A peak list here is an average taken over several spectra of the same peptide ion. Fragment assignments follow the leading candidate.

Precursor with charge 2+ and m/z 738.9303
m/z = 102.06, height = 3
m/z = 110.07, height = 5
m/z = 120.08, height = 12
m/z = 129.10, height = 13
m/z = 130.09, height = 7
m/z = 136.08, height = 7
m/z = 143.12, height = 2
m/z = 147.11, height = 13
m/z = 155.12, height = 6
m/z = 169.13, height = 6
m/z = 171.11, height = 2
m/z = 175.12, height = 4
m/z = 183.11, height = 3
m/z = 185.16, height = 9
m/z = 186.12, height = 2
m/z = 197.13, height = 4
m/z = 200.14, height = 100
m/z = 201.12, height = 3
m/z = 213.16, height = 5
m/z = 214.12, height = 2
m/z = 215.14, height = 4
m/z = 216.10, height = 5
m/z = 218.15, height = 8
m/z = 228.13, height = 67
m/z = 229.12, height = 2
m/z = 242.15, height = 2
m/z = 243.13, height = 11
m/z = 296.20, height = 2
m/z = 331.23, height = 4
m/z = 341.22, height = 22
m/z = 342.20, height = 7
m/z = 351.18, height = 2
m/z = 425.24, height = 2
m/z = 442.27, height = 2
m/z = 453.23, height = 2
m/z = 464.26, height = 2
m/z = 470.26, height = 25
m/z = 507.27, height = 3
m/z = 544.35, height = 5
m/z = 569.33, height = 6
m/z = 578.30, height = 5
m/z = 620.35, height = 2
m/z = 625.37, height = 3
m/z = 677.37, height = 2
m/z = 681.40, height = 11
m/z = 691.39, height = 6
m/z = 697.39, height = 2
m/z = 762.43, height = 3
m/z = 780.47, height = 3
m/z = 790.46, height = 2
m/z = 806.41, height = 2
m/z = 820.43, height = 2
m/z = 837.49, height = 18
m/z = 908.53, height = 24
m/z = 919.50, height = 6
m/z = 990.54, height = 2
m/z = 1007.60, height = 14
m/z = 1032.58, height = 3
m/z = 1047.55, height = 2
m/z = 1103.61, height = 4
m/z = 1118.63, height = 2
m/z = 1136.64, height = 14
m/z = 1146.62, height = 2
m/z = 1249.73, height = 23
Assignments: a2 (200.14), b2 (228.13), b4 (470.26), y9 (908.53), y12 (1249.73), b3 (341.22), y8 (837.49), y11 (1136.64), y10 (1007.60), y1 (147.11), y1-H2O (129.10), int(LE) (243.13), y6 (681.40), int(VL-CO) (185.16), y2 (218.15), int(VLE) (342.20), y1-NH3 (130.09), b5 (569.33), int(VL) (213.16), Imm-H (110.07), y5 (544.35), y3 (331.23), int(LE-CO) (215.14), Imm-E (102.06), y2-NH3 (201.12), y12²⁺ (625.37), y7 (780.47), int(NV-CO) (186.12), b11 (1146.62), y11-H2O (1118.63), int(NV) (214.12), a4 (442.27), int(HNVL) (464.26), int(EV) (229.12), b7 (697.39), int(VA-CO) (143.12), int(VHN) (351.18), b10 (1047.55), int(VA) (171.11)
Rank 1: [Carbamidomethyl]-AVLEVAGVHNVLAK
Confidence: 99%
Formula: C66H113N19O19
Bonds covered: 12 of 13
Source protein: Small ribosomal subunit protein uS5 (rpsE, P0A7W1)
Residues: 113-126
Taxon: Escherichia coli
Order not fixed by the main ion series: A1-V2

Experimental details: The material is from Escherichia coli. Fragmentation | HCD.